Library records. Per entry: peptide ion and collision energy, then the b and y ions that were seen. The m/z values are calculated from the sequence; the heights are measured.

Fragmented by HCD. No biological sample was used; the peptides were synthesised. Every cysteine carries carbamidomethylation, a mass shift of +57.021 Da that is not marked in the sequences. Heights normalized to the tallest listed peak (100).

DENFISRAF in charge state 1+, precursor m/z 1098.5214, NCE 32
245.077 10 b2
359.120 50 b3
393.224 5 y3
480.257 8 y4
506.188 59 b4
593.341 3 y5
619.272 13 b5
706.304 3 b6
740.409 6 y6
854.452 48 y7
862.405 37 b7
933.442 17 b8
983.495 100 y8

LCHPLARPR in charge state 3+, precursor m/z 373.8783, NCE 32
175.119 24 y1
214.640 1 y3²⁺
250.159 4 y4²⁺
272.172 2 y2
274.122 3 b2
306.701 4 y5²⁺
311.163 2 b5²⁺
355.227 100 y6²⁺
411.181 2 b3
423.756 16 y7²⁺
428.273 8 y3
499.310 10 y4
503.772 18 y8²⁺
508.234 1 b4
612.394 8 y5
621.318 5 b5
709.447 24 y6

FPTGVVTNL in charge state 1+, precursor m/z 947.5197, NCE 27
245.128 7 b2
246.145 5 y2
346.176 6 b3
347.193 8 y3
403.198 9 b4
446.261 7 y4
502.266 75 b5
545.329 2 y5
601.334 100 b6
602.351 5 y6
702.382 31 b7
703.398 4 y7
800.451 19 y8
816.425 25 b8

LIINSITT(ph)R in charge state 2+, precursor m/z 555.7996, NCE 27
175.119 5 y1
227.175 74 b2
340.259 8 b3
442.716 17 y7²⁺
454.302 4 b4
457.181 7 y3
499.258 2 y8²⁺
541.334 3 b5
570.265 9 y4
657.297 25 y5
771.340 57 y6
884.424 100 y7
997.508 5 y8

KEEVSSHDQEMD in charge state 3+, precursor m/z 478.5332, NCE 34
134.045 76 y1
258.145 4 b2
265.085 9 y2
387.187 5 b3
399.193 4 b7²⁺
456.707 25 b8²⁺
486.256 5 b4
520.736 70 b9²⁺
573.288 3 b5
585.257 100 b10²⁺
650.777 5 b11²⁺
660.320 2 b6
797.379 4 b7
912.406 13 b8
1040.464 1 b9
1169.507 2 b10